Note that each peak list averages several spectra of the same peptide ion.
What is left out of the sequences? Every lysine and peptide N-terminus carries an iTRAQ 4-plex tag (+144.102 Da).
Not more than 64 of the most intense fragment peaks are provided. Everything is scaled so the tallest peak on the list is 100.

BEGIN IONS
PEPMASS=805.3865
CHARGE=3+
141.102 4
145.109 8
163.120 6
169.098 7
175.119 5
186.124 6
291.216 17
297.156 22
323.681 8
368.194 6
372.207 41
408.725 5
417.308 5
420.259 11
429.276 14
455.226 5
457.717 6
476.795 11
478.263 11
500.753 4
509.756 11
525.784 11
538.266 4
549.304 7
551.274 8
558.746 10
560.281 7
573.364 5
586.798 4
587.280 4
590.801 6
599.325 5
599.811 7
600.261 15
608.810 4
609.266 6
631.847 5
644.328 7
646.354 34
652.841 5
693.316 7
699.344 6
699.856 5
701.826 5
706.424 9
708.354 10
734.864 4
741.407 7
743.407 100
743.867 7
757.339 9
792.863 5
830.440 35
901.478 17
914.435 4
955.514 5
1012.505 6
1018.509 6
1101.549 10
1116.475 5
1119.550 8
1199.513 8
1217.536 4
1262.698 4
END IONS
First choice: KSS[Phospho]QDSDTPAQASPPEEK
ID confidence: 70%
Other possibilities: KS[Phospho]SQDSDTPAQASPPEEK (prob. 30%)
The site of the modification is ambiguous.
Protein: Rho GTPase-activating protein 27 (Arhgap27, A2AB59)
Position in protein: 457-474
Annotated peaks for the leading candidate:
y1 +K	291.216
y2 +E	420.259
y3 +E	549.304
y4 +P	646.354
y4^2	323.681
y5 +P	743.407
y5^2	372.207
y6 +S	830.440
y7 +A	901.478
b1 +K	417.308
b5^2	457.717
b7 +SD	1116.475
b7^2	558.746
b8 +T	1217.536
b8^2	609.266
b10^2 +PA	693.316
b11^2 +Q	757.339
b12^2 +A	792.863
y8-NH3	1012.505
y10-NH3^2	590.801
b3-H3PO4	573.364
b5-H3PO4^2	408.725
b7-H3PO4	1018.509
b7-H3PO4^2	509.756
b8-H3PO4	1119.550
b8-H2O	1199.513
b8-H3PO4^2	560.281
b8-H2O^2	600.261
b9-H3PO4^2	608.810
b10-H3PO4^2	644.328
b11-H3PO4^2	708.354
internal PA-CO	141.102
internal PA	169.098
internal PAQ	297.156
internal PAQA	368.194
internal PAQAS	455.226
whole tag	145.109

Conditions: Sample from Mus musculus. Dissociation method: HCD.